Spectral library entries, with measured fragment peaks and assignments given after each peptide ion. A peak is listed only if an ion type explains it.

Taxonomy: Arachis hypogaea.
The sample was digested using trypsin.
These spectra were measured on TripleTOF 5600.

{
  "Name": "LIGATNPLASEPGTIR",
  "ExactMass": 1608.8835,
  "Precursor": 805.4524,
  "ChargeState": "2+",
  "masses": [543.3160,759.3983,1609.8840,830.4205,1154.6212,1383.7234,199.1817,284.1957,943.5369,553.3015,525.3075,227.1761,175.1188,672.3699,325.1860,1040.5829,1255.6808,570.3203,526.2956],
  "heights": [1000,905,814,524,417,403,386,369,327,318,276,252,252,218,176,175,168,159,155],
  "annotation": ["y5+","y7+","precursor+","y8+","y11+","y14+","a2+","b3+","y9+","b6-NH3+","y5-H2O+","b2+","y1+","y6+","NPL internal","y10+","y12+","b6+","y5-NH3+"]
}
Match confidence: 99%

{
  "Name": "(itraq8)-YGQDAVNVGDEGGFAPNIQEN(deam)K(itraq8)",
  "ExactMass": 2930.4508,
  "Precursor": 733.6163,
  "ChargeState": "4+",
  "masses": [451.3139,1052.5359,768.3773,136.0738,653.3543,938.4808,823.4452,1147.6149,468.2723,566.3345,695.3838],
  "heights": [1000,537,471,421,403,400,372,370,347,290,268],
  "annotation": ["y1+","b7+","b4+","imm(Y)","b3+","b6+","y4+","y7+","b1+","y2+","y3+"]
}
Match confidence: 99%